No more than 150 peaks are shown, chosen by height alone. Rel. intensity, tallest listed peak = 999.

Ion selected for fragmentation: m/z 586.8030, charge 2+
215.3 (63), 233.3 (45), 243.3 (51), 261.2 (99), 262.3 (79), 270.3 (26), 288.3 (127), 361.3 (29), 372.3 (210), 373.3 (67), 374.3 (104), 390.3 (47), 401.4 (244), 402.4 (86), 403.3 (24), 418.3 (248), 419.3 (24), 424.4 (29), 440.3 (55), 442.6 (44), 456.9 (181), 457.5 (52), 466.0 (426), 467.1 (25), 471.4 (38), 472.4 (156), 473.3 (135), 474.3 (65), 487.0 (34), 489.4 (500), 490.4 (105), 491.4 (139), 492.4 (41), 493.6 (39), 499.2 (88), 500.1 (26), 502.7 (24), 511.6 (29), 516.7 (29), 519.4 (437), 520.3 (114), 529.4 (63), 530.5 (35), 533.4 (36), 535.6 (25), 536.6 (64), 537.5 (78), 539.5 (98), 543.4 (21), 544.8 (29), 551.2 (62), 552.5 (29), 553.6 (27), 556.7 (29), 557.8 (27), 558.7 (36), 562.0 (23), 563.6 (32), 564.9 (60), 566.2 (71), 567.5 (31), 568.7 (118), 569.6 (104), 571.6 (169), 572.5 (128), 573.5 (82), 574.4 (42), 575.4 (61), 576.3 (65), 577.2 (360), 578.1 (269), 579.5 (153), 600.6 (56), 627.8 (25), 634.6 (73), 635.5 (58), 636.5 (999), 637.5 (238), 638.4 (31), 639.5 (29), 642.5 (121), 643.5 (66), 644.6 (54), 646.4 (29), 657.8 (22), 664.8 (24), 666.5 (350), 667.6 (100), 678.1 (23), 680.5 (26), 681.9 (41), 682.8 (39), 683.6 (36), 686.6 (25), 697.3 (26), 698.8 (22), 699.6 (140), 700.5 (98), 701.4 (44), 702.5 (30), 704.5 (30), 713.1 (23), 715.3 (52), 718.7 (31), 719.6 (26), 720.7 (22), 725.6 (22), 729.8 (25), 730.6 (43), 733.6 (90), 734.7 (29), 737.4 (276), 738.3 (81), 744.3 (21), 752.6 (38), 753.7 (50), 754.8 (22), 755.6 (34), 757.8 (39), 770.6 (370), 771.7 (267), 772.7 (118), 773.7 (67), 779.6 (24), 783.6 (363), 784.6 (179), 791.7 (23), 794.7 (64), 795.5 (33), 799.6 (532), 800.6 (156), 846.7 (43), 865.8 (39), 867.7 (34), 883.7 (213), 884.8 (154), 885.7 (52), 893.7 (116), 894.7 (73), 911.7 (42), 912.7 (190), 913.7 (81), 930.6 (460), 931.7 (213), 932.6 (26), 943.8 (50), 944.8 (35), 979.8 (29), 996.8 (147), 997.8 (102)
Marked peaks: 361.3 -> y3, 418.3 -> y4, 489.4 -> y5, 636.5 -> y6, 783.6 -> y7, 930.6 -> y8, 466.0 -> y8^2, 243.3 -> b2, 390.3 -> b3, 755.6 -> b6, 401.4 -> y4-17, 471.4 -> y5-18, 472.4 -> y5-17, 372.3 -> b3-18, 519.4 -> b4-18, 666.5 -> b5-18, 737.4 -> b6-18, 215.3 -> a2, 373.3 -> b3-18 iso1, 402.4 -> y4-17 iso1, 419.3 -> y4 iso1, 490.4 -> y5 iso1, 520.3 -> b4-18 iso1, 637.5 -> y6 iso1, 667.6 -> b5-18 iso1, 738.3 -> b6-18 iso1, 784.6 -> y7 iso1, 931.7 -> y8 iso1
Peptide call: EIFFFAGVDK
Conf.: 99%
Modifications: none
Elemental formula: C58H81N11O15
Calculated monoisotopic mass: 1171.5914 Da
Bond coverage: 6 of 9
Residues whose order the peaks leave open: E1-I2, V8-K10

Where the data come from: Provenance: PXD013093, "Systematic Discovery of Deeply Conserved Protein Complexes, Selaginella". The sample material stems from Selaginella moellendorffii. Peptides were produced with trypsin as the protease. What were the spectra measured on? Orbitrap Fusion Lumos. Fragments were measured at unit resolution, so match them within 0.5 m/z.